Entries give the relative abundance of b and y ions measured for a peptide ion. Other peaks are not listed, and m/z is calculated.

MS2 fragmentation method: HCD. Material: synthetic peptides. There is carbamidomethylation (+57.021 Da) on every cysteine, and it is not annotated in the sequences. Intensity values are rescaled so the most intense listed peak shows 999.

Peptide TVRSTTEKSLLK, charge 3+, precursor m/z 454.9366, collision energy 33
147.11 999 y1
179.12 20 b3²⁺
187.14 20 y3²⁺
201.12 400 b2
260.20 430 y2
273.16 30 b5²⁺
294.71 80 y5²⁺
323.68 10 b6²⁺
357.22 160 b3
373.28 130 y3
409.75 40 y7²⁺
444.26 110 b4
452.25 110 b8²⁺
460.31 749 y4
495.76 549 b9²⁺
545.30 400 b5
552.31 350 b10²⁺
581.84 180 y10²⁺
588.41 470 y5
608.85 80 b11²⁺
631.38 210 y11²⁺
646.35 470 b6
717.45 240 y6
775.39 879 b7
818.50 80 y7
903.49 240 b8
990.52 70 b9
1103.61 40 b10

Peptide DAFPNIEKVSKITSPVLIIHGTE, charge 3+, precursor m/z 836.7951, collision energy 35
148.06 210 y1
187.07 519 b2
249.11 180 y2
306.13 40 y3
334.14 210 b3
431.19 30 b4
443.19 999 y4
489.78 190 y9²⁺
533.30 30 y10²⁺
545.24 30 b5
556.27 310 y5
658.32 50 b6
669.36 160 y6
671.87 30 b12²⁺
704.41 20 y13²⁺
722.40 20 b13²⁺
747.93 10 y14²⁺
765.91 20 b14²⁺
782.44 230 y7
861.51 70 y16²⁺
881.51 60 y8
920.51 20 b17²⁺
926.03 40 y17²⁺
978.56 330 y9
982.57 30 y18²⁺
1039.60 30 y19²⁺
1065.59 120 y10
1088.12 240 y20²⁺
1101.56 40 b10
1161.66 10 y21²⁺
1166.64 170 y11
1229.65 20 b11
1279.73 50 y12

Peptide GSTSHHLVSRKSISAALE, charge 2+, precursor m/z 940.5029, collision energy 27
261.14 30 y2
470.20 100 b5
490.25 30 y5
595.82 40 b11²⁺
607.26 100 b6
639.34 20 b12²⁺
695.88 140 b13²⁺
705.91 40 y13²⁺
720.34 120 b7
739.40 100 b14²⁺
774.44 80 y14²⁺
774.92 290 b15²⁺
810.43 609 b16²⁺
817.95 60 y15²⁺
818.46 30 y8
819.41 100 b8
866.98 999 b17²⁺
1061.59 100 y10
1160.66 110 y11
1190.64 60 b11
1273.75 110 y12
1277.67 30 b12
1390.76 30 b13
1410.81 120 y13

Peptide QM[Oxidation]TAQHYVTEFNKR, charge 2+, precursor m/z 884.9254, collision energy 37
175.12 500 y1
276.10 90 b2
303.21 90 y2
417.26 80 y3
448.19 50 b4
564.33 350 y4
597.31 140 y9²⁺
693.37 150 y5
794.42 470 y6
893.48 619 y7
1056.55 999 y8
1193.61 649 y9
1321.66 200 y10
1392.70 100 y11
1493.75 190 y12